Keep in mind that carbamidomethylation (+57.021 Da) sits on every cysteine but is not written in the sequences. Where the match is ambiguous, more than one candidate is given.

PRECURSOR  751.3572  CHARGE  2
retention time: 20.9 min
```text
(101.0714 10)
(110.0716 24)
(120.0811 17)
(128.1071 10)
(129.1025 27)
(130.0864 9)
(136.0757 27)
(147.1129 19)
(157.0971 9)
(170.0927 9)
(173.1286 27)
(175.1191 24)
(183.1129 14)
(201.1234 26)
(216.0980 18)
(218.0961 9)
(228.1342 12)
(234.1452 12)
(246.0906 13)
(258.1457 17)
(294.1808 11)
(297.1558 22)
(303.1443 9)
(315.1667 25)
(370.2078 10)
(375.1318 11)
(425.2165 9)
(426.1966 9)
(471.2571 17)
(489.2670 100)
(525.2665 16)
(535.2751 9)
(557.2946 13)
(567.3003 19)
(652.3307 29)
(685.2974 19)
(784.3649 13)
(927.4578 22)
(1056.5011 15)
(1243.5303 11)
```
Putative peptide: VTNMEFQYPGTSK
How sure: 90%
Modifications: none
Elemental formula: C66H100N16O22S
Explained intensity: 65%
Cleavages seen: 8 of 12
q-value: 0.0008
Protein: Elongation factor 3A (YEF3, P16521)
Residues: 669-681
Species: Saccharomyces cerevisiae
Precursor neutral mass: 1500.700 Da
Order not fixed by the main ion series: V1-T2, F6-Q7, P9-T11
What each peak is:
489.2670 y5
652.3307 y6
129.1025 y1-18
173.1286 a2
136.0757 Y immonium
201.1234 b2
315.1667 b3
927.4578 y8
297.1558 b3-18
147.1129 y1
216.0980 int TN
471.2571 y5-18
120.0811 F immonium
1056.5011 y9
183.1129 b2-18
246.0906 int NM
234.1452 y2
375.1318 int NME
101.0714 Q immonium
130.0864 y1-17
218.0961 int NM-28

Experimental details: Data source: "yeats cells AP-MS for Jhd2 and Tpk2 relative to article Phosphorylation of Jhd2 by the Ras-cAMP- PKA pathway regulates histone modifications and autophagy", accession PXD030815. Sample organism: Saccharomyces cerevisiae. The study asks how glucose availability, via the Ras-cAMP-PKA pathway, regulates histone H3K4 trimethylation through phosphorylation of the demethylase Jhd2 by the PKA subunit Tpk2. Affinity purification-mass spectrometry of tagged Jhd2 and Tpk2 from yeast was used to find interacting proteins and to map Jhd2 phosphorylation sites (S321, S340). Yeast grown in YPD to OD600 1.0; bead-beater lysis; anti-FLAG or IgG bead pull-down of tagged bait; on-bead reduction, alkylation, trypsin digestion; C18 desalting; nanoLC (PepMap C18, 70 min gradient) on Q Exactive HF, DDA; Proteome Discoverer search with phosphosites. Sample details: material: affinity-purified protein complexes from cell lysate; medium: YPD rich medium; time: grown to OD600 1.0; extract: anti-FLAG or IgG bead affinity purification, on-bead trypsin digest. Peptides were generated by digestion with trypsin. Peptides were fragmented with HCD and the spectra were recorded on Q Exactive HF.